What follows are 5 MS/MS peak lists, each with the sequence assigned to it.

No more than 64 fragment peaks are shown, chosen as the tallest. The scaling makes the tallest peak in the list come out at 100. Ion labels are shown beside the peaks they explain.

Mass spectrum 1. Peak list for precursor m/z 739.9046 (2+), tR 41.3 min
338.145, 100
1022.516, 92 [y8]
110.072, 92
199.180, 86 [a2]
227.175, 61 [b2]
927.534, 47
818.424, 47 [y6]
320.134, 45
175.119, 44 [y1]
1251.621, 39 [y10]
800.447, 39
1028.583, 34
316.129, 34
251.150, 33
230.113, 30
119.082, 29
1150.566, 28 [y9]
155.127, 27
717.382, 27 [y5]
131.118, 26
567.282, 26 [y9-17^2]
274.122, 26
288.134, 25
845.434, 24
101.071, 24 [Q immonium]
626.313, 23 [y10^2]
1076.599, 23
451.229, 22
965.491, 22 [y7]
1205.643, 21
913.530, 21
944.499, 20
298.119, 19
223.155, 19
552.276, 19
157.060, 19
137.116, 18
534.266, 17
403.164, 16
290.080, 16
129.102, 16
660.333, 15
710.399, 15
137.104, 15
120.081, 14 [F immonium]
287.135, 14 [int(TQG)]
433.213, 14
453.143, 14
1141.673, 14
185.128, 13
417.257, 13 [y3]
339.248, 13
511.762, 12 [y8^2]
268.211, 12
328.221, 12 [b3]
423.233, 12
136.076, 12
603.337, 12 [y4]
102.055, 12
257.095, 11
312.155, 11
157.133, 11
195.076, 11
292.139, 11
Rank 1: LLTQGFTNWNKR as its M+1 isotope
ID confidence: 90%
Calculated mass: 1476.7837 Da

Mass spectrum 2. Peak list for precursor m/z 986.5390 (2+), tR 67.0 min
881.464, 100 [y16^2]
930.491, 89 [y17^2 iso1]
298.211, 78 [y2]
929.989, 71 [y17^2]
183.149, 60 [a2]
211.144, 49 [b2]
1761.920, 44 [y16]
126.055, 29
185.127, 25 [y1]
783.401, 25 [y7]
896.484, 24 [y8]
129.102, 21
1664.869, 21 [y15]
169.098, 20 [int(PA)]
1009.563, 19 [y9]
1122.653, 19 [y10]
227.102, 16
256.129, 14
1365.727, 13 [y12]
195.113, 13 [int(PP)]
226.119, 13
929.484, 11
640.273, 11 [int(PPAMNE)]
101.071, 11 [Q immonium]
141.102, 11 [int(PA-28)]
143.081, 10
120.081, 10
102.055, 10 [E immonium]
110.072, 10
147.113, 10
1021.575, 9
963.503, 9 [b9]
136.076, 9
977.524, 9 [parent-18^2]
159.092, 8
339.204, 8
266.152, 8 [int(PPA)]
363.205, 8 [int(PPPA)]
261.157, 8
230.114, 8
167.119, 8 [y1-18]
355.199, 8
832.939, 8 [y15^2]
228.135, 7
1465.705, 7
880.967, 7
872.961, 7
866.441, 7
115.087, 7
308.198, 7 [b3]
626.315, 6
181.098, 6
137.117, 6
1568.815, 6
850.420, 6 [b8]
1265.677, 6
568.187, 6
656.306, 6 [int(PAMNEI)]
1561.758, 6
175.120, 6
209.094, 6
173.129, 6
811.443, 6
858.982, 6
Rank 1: IPPPAMNEIILGANQDIR(+10)
ID confidence: 90%
Calculated mass: 1971.0487 Da; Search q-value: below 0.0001; Source protein: Replication factor C subunit 1 (RFC1, P35251)

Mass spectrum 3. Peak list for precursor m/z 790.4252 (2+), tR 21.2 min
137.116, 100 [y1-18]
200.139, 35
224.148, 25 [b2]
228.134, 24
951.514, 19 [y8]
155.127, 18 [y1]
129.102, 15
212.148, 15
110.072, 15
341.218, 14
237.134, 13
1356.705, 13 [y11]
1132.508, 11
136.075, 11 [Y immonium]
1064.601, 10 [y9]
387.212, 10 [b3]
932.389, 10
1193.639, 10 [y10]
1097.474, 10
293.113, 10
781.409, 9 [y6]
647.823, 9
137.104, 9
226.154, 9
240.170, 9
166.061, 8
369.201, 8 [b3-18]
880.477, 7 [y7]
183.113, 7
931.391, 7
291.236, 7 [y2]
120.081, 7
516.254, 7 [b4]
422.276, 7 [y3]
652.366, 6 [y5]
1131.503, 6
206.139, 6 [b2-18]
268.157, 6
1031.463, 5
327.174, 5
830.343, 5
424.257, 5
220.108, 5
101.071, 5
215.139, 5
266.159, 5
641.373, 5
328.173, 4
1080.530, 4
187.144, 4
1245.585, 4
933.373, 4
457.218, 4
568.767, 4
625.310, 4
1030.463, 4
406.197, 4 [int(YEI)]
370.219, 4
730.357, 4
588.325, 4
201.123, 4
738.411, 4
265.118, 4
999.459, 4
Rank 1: SK(+8)YEIAVETEMK(+8)K(+8)
ID confidence: 99%
Calculated mass: 1578.8389 Da; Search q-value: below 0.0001; Source protein: Replication factor C subunit 1 (RFC1, P35251)

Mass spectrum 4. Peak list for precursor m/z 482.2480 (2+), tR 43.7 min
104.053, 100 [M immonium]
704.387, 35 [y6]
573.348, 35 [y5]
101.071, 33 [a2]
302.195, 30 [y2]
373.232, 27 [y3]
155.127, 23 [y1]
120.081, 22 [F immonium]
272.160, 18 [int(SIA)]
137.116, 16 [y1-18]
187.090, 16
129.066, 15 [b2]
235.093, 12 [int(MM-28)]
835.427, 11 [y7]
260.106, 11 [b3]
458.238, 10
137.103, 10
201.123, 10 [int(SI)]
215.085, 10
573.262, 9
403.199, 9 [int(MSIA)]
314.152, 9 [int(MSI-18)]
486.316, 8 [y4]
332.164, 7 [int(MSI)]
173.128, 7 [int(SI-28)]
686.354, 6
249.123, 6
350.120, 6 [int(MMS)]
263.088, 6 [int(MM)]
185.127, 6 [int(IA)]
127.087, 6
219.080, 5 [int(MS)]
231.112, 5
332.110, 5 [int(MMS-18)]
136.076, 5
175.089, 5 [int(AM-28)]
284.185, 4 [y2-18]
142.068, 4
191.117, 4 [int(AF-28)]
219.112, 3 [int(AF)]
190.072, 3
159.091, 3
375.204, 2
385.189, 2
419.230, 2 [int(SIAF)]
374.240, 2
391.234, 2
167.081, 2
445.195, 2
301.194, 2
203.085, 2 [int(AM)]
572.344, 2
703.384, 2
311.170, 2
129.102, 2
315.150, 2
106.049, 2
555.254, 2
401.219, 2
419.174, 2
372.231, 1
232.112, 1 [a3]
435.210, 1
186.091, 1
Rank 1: GAMMSIAFK(+8)
ID confidence: 99%
Calculated mass: 962.4809 Da; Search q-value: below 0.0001; Source protein: Replication factor C subunit 1 (RFC1, P35251)

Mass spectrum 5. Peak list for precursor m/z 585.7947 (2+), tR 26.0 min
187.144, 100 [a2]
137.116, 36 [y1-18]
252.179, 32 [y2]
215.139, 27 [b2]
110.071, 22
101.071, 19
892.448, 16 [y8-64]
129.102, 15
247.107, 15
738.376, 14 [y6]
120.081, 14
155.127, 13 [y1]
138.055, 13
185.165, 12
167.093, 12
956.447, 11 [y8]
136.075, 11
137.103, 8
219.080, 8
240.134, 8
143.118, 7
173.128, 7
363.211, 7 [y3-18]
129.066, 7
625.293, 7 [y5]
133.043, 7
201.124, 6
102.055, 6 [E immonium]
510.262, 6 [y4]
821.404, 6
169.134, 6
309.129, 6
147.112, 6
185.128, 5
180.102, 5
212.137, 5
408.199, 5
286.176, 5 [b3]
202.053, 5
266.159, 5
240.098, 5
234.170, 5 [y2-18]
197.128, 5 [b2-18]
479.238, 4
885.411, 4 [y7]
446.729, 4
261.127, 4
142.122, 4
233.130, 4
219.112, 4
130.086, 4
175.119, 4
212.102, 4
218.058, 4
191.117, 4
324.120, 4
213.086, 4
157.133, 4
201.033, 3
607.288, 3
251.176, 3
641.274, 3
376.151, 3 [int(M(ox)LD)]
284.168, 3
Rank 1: TLAM(ox)LDEEPK(+8)
ID confidence: 99%
Calculated mass: 1169.5729 Da; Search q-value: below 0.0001; Source protein: Replication factor C subunit 1 (RFC1, P35251)

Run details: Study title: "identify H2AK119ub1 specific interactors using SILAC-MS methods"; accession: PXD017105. The sample was taken from Homo sapiens. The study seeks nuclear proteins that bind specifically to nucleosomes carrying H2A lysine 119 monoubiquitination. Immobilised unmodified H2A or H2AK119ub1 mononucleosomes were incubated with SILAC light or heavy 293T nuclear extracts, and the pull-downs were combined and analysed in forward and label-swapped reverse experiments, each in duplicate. SILAC-labelled 293T nuclear extract; pull-down with biotinylated H2A or H2AK119ub1 mononucleosomes on streptavidin beads; light and heavy eluates combined, in-gel digested; nano-LC-MS/MS on Easy nLC 1000 with Q Exactive. Enzyme: trypsin. Recorded with HCD fragmentation (instrument: Q Exactive).